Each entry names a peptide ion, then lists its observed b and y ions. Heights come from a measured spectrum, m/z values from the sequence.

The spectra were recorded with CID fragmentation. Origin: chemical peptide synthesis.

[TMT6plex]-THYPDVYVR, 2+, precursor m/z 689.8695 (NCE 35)
331.218[10%] (b1)
422.214[7%] (b5^2)
437.251[2%] (y3)
468.277[13%] (b2)
471.748[14%] (b6^2)
524.764[3%] (y8^2)
536.319[100%] (y4)
553.279[11%] (b7^2)
602.814[3%] (b8^2)
631.340[30%] (b3)
651.346[4%] (y5)
748.399[30%] (y6)
843.420[80%] (b5)
911.462[16%] (y7)
942.488[5%] (b6)
1048.521[19%] (y8)
1105.552[6%] (b7)
1204.620[8%] (b8)

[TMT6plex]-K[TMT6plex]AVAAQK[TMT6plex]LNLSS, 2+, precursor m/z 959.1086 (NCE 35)
587.428[21%] (b1)
630.380[3%] (y10^2)
658.465[14%] (b2)
692.966[36%] (b7^2)
749.508[29%] (b8^2)
757.534[20%] (b3)
806.529[100%] (b9^2)
828.571[17%] (b4)
863.071[70%] (b10^2)
890.551[7%] (y6)
899.608[9%] (b5)
906.587[60%] (b11^2)
1018.609[6%] (y7)
1027.666[10%] (b6)
1089.646[11%] (y8)
1160.684[14%] (y9)
1259.752[7%] (y10)
1330.789[17%] (y11)
1498.008[1%] (b8)

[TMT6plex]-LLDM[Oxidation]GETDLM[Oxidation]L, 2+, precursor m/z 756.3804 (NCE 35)
279.137[36%] (y2)
343.254[8%] (b1)
392.221[8%] (y3)
456.338[16%] (b2)
507.248[8%] (y4)
571.365[8%] (b3)
608.296[32%] (y5)
718.401[16%] (b4)
794.360[4%] (y7)
904.465[48%] (b6)
1005.512[28%] (b7)
1056.422[8%] (y9)
1120.539[44%] (b8)
1233.623[100%] (b9)

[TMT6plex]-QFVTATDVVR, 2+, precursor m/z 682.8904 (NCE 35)
330.687[13%] (y6^2)
358.229[37%] (b1)
373.256[82%] (y3)
430.745[11%] (y8^2)
488.283[11%] (y4)
504.280[3%] (y9^2)
505.297[26%] (b2)
589.330[3%] (y5)
604.366[37%] (b3)
660.367[66%] (y6)
705.413[21%] (b4)
761.415[24%] (y7)
776.450[16%] (b5)
860.484[32%] (y8)
877.498[8%] (b6)
992.525[100%] (b7)
1007.552[53%] (y9)
1091.593[18%] (b8)
1190.662[29%] (b9)

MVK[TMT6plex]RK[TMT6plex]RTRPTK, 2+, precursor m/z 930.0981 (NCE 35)
501.314[31%] (y4)
558.364[18%] (y7^2)
588.374[100%] (b3)
602.362[61%] (y5)
629.421[38%] (b6^2)
636.415[35%] (y8^2)
679.945[17%] (b7^2)
815.044[8%] (y9^2)
1101.733[3%] (b5)
1115.721[2%] (y7)
1257.834[65%] (b6)
1271.822[64%] (y8)
1358.882[17%] (b7)
1629.080[12%] (y9)

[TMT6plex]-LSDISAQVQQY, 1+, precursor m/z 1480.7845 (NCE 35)
430.286[1%] (b2)
545.313[44%] (b3)
658.397[23%] (b4)
745.429[25%] (b5)
816.466[32%] (b6)
936.479[1%] (y8)
944.525[100%] (b7)
1043.593[94%] (b8)
1138.537[1%] (y10)
1171.652[67%] (b9)
1299.711[84%] (b10)

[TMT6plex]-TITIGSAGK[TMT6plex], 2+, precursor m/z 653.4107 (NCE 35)
331.218[39%] (b1)
376.276[32%] (y1)
431.763[3%] (y7^2)
433.297[39%] (y2)
444.302[57%] (b2)
488.305[3%] (y8^2)
504.334[26%] (y3)
545.350[81%] (b3)
591.366[31%] (y4)
648.388[96%] (y5)
658.434[9%] (b4)
715.455[33%] (b5)
761.472[50%] (y6)
802.487[18%] (b6)
862.520[100%] (y7)
873.524[20%] (b7)
930.546[18%] (b8)
975.604[41%] (y8)

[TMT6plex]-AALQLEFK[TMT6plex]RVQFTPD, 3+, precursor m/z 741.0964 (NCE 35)
231.098[18%] (y2)
301.207[11%] (b1)
332.145[5%] (y3)
372.244[15%] (b2)
485.328[18%] (b3)
607.272[5%] (y5)
610.353[9%] (y8^2)
613.387[35%] (b4)
680.424[33%] (b8^2)
683.888[100%] (y9^2)
706.341[7%] (y6)
726.471[82%] (b5)
748.409[4%] (y10^2)
758.474[18%] (b9^2)
804.951[9%] (y11^2)
808.008[9%] (b10^2)
855.514[45%] (b6)
862.442[13%] (y7)
868.980[13%] (y12^2)
872.038[51%] (b11^2)
925.522[20%] (y13^2)
945.572[36%] (b12^2)
961.041[38%] (y14^2)
996.096[85%] (b13^2)
1002.582[9%] (b7)
1219.700[4%] (y8)
1366.768[4%] (y9)